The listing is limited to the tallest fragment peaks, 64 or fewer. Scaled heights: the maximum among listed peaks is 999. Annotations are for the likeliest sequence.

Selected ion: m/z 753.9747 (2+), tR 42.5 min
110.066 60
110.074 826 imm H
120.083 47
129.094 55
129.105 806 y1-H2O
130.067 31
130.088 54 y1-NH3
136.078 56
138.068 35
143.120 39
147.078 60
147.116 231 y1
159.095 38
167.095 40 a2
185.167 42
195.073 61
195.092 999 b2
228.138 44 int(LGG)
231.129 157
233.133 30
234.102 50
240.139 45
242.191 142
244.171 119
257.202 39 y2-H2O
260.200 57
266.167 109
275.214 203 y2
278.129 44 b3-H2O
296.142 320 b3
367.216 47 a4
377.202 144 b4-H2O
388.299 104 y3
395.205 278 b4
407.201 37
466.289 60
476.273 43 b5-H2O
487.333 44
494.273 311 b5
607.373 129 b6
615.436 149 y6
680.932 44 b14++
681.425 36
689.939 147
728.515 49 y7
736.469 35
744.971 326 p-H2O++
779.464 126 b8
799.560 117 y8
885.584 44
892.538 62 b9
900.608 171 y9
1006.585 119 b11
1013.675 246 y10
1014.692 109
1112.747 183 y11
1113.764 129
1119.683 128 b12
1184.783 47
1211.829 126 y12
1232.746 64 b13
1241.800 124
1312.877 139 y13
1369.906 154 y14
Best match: HGTVVLTALGGILKK
Chance of being right: 0.99
Runners-up: none close
Elemental formula: C69H123N19O18 | Error: +3.6 ppm | Explained intensity: 77% | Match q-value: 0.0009 | Source protein: Myoglobin (MB, P68082) | Residues: 65-79 | Taxon: Equus caballus | Order not shown by the fragments: none

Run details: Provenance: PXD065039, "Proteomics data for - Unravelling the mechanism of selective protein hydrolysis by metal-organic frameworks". Organism(s): Bos taurus. Proteolytic enzyme: trypsin. Data acquired on Q Exactive HF.